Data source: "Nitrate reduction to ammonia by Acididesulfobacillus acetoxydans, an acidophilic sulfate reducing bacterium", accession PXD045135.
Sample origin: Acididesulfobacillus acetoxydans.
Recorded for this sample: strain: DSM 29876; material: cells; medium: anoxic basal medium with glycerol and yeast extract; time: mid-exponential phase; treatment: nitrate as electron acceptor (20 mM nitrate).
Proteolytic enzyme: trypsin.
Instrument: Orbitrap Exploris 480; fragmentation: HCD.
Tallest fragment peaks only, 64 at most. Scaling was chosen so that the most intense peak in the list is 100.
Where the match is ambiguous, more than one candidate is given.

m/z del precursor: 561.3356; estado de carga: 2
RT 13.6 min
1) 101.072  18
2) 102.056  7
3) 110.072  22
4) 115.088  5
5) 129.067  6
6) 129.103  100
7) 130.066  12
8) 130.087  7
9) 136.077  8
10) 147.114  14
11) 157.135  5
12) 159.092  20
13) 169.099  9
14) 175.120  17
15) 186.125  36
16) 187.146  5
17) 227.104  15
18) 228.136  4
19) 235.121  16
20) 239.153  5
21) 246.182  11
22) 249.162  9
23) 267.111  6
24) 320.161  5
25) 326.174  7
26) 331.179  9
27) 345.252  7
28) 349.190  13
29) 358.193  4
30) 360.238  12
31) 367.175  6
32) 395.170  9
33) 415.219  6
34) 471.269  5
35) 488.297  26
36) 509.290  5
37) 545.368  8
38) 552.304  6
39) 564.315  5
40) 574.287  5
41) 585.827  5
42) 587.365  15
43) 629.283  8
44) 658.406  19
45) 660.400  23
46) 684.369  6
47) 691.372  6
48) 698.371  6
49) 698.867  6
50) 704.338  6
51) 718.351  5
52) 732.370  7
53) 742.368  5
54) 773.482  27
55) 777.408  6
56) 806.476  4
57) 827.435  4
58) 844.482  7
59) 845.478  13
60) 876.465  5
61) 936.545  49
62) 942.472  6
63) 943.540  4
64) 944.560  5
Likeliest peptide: GKYIDTVVVK
ID confidence: almost certain
Alternatives: n/a
Calculated monoisotopic mass: 1120.6492 Da
Explained intensity: 44%
Cleavages seen: 7 of 9
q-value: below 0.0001
Source protein: ABC transporter (DEACI_0589, A0A8S0W3B1)
Residues: 221-230
Neutral mass: 1120.657 Da
Residues whose order the peaks leave open: G1-K2, T6-V7
Matched peaks:
ion	m/z
y1-H2O	129.103
y1-NH3	130.087
Imm-Y	136.077
y1	147.114
b2-NH3	169.099
b2	186.125
y2	246.182
b3-H2O	331.179
y3	345.252
b3	349.190
int DTVV	415.219
y5	545.368
y6	660.400
y7	773.482
y8	936.545
Probable second peptide in the scan: GAEHPHLAQKPEVWAVQGKR, charge 4, m/z 560.31; its peaks: b2 129.067, y1 175.120, y3 360.238, b4 395.170, y4 488.297, y5 587.365, b6 629.283, y6 658.406, b7 742.368, y7 844.482